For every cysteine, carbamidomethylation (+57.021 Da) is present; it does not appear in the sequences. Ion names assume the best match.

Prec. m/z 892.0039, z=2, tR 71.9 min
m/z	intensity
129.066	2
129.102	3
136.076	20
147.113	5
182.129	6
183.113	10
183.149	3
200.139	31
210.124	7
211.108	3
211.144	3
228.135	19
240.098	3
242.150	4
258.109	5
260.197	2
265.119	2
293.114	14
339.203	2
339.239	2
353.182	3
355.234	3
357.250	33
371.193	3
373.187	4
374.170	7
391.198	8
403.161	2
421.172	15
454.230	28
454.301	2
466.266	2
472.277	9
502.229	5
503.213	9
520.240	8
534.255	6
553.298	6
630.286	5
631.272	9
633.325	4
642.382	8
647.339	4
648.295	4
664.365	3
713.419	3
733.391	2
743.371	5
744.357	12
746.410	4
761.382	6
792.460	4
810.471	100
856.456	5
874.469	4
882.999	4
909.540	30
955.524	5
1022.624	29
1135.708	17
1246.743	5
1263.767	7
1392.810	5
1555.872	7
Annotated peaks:
810.471	y8
357.250	y3
200.139	a2
909.540	y9
1022.624	y10
454.230	PAGLD internal
136.076	immonium Y
228.135	b2
1135.708	y11
421.172	YEQ internal
293.114	YE internal
744.357	b6-NH3
631.272	b5-NH3
472.277	y4
503.213	b4-NH3
520.240	b4
391.198	b3
642.382	y6
1555.872	y14
210.124	b2-H2O
1263.767	y12
374.170	b3-NH3
761.382	b6
534.255	YEQL internal
502.229	b4-H2O
955.524	b8-H2O
630.286	b5-H2O
856.456	b7-H2O
1392.810	y13
1246.743	y12-NH3
147.113	y1
743.371	b6-H2O
258.109	EQ internal
242.150	QL internal
373.187	b3-H2O
792.460	y8-H2O
648.295	b5
882.999	parent-H2O++
874.469	b7
240.098	EQ-H2O internal
713.419	y7
353.182	EQL-H2O internal
355.234	QLL internal
211.144	PL internal
183.149	PL-CO internal
129.102	y1-H2O
211.108	b2-NH3
371.193	EQL internal
265.119	YE-CO internal
403.161	YEQ-H2O internal
454.301	QLLV internal
129.066	AG internal
339.239	y3-H2O
260.197	y2
339.203	PAGL internal
733.391	a6
Best hit: QVYEQLLVPAGLDPLK - 0.99
Chemical formula: C83H135N19O24
Precursor error: +0.3 ppm
Intensity explained: 93%
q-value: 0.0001
Organism: Dehalobacter restrictus
Neutral mass: 1781.993 Da
Stretches of unproven order: Q1-V2, G11-L12

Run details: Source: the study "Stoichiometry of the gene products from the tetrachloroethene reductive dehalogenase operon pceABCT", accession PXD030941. The sample comes from Dehalobacter restrictus. The enzyme used for digestion was trypsin. Fragment spectra were generated by HCD and measured on Orbitrap Exploris 480.